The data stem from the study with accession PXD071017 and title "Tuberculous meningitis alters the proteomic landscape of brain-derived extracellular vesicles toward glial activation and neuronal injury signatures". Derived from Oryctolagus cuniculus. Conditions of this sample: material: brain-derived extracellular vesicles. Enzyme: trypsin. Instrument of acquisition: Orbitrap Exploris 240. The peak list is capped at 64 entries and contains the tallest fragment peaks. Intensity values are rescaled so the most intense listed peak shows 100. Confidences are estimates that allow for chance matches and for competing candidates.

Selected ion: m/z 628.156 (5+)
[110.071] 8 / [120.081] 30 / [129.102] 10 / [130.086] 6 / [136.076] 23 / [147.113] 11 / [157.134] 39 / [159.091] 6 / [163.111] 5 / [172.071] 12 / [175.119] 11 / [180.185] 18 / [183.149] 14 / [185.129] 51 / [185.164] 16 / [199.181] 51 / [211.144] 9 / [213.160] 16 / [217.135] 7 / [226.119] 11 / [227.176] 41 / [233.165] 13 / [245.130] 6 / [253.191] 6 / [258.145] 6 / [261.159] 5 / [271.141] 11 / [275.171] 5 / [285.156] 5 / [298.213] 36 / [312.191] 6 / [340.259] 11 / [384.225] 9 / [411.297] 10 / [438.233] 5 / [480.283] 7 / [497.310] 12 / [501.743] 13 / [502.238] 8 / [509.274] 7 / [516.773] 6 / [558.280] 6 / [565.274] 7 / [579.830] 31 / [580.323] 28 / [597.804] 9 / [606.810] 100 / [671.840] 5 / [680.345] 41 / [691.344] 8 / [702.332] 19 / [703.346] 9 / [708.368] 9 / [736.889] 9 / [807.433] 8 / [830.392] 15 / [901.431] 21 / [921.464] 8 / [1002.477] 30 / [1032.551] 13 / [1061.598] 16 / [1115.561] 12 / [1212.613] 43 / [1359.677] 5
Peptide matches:
1) LLGNVLVIVLSHHFGKEFTPQVQAAYQK	fairly high
Formula: C147H230N38O38 | Monoisotopic mass: 3135.7233 Da | Matched intensity: 28% | Bonds covered: 9 of 27 | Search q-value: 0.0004 | Source protein: Hemoglobin subunit beta-1/2 (HBB1, P02057) | Location: 106-133 | Organism: Oryctolagus cuniculus
Assignments: y1 = 147.113, y2 = 275.171, y3 = 438.233, y4 = 509.274, y6 = 708.368, y7 = 807.433, y9 = 1032.551, y9(2+) = 516.773, b2 = 227.176, b5 = 497.310, y1-H2O = 129.102, y1-NH3 = 130.086, y2-NH3 = 258.145, y6-NH3 = 691.344, b5-NH3 = 480.283, a2 = 199.181, GNV internal = 271.141, LGN internal = 285.156, LGNV internal = 384.225, immonium H = 110.071, immonium F = 120.081, immonium Y = 136.076